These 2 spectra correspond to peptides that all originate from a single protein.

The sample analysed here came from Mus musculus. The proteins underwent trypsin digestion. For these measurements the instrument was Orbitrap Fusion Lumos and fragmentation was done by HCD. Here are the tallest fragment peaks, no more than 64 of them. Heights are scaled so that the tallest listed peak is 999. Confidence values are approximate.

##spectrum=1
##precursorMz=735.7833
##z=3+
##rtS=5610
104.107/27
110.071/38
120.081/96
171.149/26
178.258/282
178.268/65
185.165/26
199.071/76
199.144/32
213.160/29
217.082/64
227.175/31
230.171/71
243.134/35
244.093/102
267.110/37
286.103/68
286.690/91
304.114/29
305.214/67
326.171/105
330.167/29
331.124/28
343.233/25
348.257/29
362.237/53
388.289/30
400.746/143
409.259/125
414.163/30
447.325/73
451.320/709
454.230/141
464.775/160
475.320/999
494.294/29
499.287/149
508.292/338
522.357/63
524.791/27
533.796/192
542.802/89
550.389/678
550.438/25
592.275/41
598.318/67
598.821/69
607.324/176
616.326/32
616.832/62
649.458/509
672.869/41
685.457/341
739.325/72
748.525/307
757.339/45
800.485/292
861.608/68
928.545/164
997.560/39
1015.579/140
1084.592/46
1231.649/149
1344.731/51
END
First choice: [TMTpro]-GIPLDQSSELLVVVK[TMTpro] [99%]
Annotation:
451.320	y1
550.389	y2
649.458	y3
748.525	y4
861.608	y5
362.237	b1
475.320	b2
685.457	b4
800.485	b5
928.545	b6
1015.579	b7
1231.649	b9
1344.731	b10
997.560	b7-18
1084.592	b8-18
447.325	a2
171.149	int(VV-28)
185.165	int(LV-28)
199.071	int(SE-18)
199.144	int(VV)
213.160	int(LV)
217.082	int(SE)
227.175	int(LL)
243.134	int(EL)
244.093	int(DQ)
286.103	int(SSE-18)
304.114	int(SSE)
326.171	int(PLD)
330.167	int(SEL)
331.124	int(DQS)
454.230	int(PLDQ)
305.214	intact tag

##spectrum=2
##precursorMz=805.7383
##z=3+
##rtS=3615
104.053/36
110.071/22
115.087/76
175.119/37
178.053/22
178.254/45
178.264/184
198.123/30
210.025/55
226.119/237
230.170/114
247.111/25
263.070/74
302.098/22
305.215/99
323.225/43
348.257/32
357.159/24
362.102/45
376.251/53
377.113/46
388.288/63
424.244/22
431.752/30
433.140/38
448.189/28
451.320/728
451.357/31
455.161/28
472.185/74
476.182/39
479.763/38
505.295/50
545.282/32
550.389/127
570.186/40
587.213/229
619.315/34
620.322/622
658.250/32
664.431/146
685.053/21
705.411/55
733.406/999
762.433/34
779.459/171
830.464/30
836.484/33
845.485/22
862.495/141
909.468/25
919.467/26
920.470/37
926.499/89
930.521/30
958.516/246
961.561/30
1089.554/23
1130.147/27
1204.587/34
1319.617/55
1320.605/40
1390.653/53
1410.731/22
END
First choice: [TMTpro]-AEDLPQMDDAVM[Oxidation]DNVK[TMTpro] [99%]
Annotation:
451.320	y1
550.389	y2
664.431	y3
779.459	y4
926.499	y5
376.251	b1
505.295	b2
620.322	b3
733.406	b4
830.464	b5
958.516	b6
1089.554	b7
1204.587	b8
1319.617	b9
1390.653	b10
762.433	y4-17
862.495	y5-64
909.468	y5-17
961.561	y6-64
348.257	a1
705.411	a4
930.521	a6
198.123	int(PQ-28)
226.119	int(PQ)
247.111	int(VM[Oxidation])
263.070	int(M[Oxidation]D)
302.098	int(DDA)
357.159	int(PQM)
362.102	int(MDD)
377.113	int(M[Oxidation]DN)
433.140	int(MDDA)
472.185	int(PQMD)
476.182	int(VM[Oxidation]DN)
587.213	int(PQMDD)
658.250	int(PQMDDA)
104.053	immonium M
305.215	intact tag

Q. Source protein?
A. Dysferlin (Dysf, Q9ESD7).